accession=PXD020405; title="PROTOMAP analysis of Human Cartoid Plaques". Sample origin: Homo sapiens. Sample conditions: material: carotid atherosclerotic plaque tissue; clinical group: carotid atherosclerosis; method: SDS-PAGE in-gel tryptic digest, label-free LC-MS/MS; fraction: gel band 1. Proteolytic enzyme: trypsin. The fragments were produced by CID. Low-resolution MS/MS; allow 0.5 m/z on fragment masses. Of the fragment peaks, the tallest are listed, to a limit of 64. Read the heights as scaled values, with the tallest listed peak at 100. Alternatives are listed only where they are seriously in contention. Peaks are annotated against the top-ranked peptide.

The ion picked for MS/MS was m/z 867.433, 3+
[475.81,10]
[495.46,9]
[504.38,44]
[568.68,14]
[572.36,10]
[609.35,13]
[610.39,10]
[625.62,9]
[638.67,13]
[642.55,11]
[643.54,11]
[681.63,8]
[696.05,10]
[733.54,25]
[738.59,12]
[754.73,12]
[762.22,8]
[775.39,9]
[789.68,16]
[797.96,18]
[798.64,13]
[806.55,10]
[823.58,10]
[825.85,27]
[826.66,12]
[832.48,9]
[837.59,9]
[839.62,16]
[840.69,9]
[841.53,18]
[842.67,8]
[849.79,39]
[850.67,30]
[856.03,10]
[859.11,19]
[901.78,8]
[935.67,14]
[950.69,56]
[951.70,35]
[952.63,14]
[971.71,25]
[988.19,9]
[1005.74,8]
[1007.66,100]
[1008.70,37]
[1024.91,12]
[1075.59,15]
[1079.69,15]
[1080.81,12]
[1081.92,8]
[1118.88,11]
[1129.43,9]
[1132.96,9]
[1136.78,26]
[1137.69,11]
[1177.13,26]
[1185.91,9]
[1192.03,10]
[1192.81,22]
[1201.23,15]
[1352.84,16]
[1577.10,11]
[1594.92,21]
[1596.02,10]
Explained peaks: y5 = 738.59, y6 +T = 839.62, y8 +PA = 1007.66, y8(2+) = 504.38, y9 +E = 1136.78, y10(2+) +L = 625.62, y14(2+) = 825.85, y16(2+) +EY = 971.71, b11(2+) = 568.68, b7-NH3 = 642.55, y6 iso1 = 840.69, y8 iso1 = 1008.70, y9 iso1 = 1137.69
Candidates, best first:
1. TVSGNTVEYALTDLEPATE[Carbamidomethyl]YTLR (0.30)